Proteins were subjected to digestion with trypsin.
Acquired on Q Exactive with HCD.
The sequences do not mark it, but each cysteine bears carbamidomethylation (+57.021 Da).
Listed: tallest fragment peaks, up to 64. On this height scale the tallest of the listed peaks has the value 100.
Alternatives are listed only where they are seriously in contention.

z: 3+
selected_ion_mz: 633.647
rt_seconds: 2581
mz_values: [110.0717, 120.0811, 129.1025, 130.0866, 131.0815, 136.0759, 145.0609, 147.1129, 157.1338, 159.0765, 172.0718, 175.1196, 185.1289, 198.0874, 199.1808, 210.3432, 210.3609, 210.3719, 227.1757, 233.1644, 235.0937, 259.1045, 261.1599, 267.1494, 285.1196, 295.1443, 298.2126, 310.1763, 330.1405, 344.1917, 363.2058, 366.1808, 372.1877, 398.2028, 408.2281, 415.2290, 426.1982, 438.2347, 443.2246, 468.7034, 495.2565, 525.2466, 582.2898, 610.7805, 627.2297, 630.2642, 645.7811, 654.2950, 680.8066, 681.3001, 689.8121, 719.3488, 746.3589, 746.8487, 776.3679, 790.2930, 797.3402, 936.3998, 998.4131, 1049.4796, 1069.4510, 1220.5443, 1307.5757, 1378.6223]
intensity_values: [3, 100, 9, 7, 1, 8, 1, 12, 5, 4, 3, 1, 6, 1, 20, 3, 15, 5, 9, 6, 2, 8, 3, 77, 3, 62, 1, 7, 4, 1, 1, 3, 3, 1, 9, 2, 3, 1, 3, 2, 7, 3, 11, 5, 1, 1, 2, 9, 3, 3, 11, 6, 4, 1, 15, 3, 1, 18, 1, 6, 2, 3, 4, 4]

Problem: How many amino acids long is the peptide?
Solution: It contains 18 residues.

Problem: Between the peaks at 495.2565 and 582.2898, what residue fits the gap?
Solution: Difference 87.0333, in line with serine (S) (residue mass 87.0320).

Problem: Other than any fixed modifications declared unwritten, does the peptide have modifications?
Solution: No.

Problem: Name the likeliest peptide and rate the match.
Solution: FFIIASGNLCGHSGGAYK
Assignment confidence: 99%

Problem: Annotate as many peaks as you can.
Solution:
immonium F 120.0811
a2 267.1494
b2 295.1443
internal-II-CO 199.1808
y9 936.3998
y8 776.3679
y1 147.1129
y14++ 689.8121
y6 582.2898
y1-H2O 129.1025
y13++ 654.2950
b3 408.2281
internal-II 227.1757
immonium Y 136.0759
internal-SGN 259.1045
y1-NH3 130.0866
y2 310.1763
y5 495.2565
internal-IA 185.1289
y10 1049.4796
internal-FI-CO 233.1644
y7 719.3488
internal-IA-CO 157.1338
y12++ 610.7805
y15++ 746.3589
internal-AS 159.0765
y13 1307.5757
y14 1378.6223
internal-ASGN 330.1405
internal-FI 261.1599
y14-H2O++ 680.8066
y12 1220.5443
internal-GN 172.0718
immonium H 110.0717
y14-NH3++ 681.3001
internal-SGNL 372.1877
y10++ 525.2466
y13-NH3++ 645.7811
y9++ 468.7034
internal-SG 145.0609
internal-AS-CO 131.0815
y4 438.2347
y3-H2O 363.2058
internal-IIA 298.2126

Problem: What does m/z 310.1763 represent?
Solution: m/z 310.1763 is labelled y2, which refers to the last 2 residues (YK), charge 1+.

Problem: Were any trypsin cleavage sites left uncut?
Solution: None present.

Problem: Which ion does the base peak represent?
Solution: m/z 120.0811 is due to immonium F, that is, the immonium ion of phenylalanine.

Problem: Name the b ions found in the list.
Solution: b2 and b3.